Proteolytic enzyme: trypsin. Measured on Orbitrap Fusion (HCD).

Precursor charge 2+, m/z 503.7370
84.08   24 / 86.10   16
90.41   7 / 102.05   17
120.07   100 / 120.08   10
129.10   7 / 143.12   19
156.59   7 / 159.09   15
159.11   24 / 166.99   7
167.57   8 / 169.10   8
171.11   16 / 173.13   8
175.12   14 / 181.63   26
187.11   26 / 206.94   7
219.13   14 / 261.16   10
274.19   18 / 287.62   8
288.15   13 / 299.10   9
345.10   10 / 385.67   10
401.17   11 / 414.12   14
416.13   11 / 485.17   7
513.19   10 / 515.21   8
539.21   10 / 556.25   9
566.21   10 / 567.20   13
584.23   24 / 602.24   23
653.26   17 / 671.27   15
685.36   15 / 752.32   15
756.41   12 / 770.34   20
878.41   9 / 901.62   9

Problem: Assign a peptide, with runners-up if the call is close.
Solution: VADDNSVSVT - secure

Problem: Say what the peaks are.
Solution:
* 120.07 = y(1)
* 219.13 = y(2)
* 171.11 = b(2)
* 401.17 = b(4)
* 515.21 = b(5)
* 602.24 = b(6)
* 102.05 = y(1)-18
* 288.15 = y(3)-18
* 584.23 = b(6)-18
* 770.34 = b(8)-18
* 143.12 = a(2)
* 345.10 = int DDN